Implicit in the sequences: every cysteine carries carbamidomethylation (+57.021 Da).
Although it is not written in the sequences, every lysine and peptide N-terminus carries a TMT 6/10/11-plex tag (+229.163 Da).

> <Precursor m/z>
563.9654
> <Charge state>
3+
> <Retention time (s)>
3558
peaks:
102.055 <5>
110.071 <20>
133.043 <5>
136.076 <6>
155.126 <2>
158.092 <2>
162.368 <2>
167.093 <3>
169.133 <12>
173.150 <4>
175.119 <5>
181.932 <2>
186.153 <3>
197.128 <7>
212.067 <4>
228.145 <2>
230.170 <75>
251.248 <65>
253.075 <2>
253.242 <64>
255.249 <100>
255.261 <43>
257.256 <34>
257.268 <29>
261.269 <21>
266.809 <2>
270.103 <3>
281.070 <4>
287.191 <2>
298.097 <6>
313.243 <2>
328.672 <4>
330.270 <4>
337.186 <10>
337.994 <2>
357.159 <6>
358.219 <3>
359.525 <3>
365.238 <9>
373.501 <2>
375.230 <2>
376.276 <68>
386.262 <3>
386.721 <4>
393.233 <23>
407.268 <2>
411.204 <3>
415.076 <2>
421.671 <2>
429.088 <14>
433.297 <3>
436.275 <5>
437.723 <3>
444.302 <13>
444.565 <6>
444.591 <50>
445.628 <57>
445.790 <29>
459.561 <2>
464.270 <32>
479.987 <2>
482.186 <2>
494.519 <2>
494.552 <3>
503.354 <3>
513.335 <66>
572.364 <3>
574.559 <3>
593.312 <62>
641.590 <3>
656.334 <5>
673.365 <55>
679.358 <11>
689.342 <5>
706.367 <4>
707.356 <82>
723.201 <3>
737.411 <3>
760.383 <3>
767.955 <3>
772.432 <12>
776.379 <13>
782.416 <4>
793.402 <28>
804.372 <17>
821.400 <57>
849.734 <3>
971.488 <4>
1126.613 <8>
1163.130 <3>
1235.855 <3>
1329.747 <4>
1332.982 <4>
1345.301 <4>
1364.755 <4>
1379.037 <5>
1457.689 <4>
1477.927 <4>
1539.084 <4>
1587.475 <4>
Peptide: YAENNPVCHK, high, 99%
Modified residues: only the fixed ones | Formula: C68[13C]8H118N18[15N]2O21S | Calculated monoisotopic mass: 1688.8710 Da | Precursor error: +2.0 ppm | Matched intensity: 47% | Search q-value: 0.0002
Peak assignments: 707.356 b(4) | 230.170 whole tag | 376.276 y(1) | 513.335 y(2) | 593.312 b(3) | 821.400 b(5) | 673.365 y(3) | 464.270 b(2) | 793.402 a(5) | 393.233 b(1) | 110.071 imm. H | 804.372 b(5)-NH3 | 772.432 y(4) | 679.358 a(4) | 337.186 y(3)++ | 365.238 a(1) | 136.076 imm. Y | 357.159 int(PVC) | 656.334 y(3)-NH3 | 102.055 imm. E | 133.043 imm. C(cam) | 689.342 b(4)-H2O | 436.275 a(2) | 328.672 y(3)-NH3++ | 386.721 y(4)++

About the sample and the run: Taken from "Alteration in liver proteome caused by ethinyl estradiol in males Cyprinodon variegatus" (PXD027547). Species: Cyprinodon variegatus. Experimental condition: run type: fraction series; material: liver; sex: male; TMT mix: 5 ethinyl estradiol 100 ng/L pools and 5 solvent control (DMSO) pools; time: 7 days exposure. The proteins had been digested by trypsin. The spectra were recorded on LTQ Orbitrap Elite.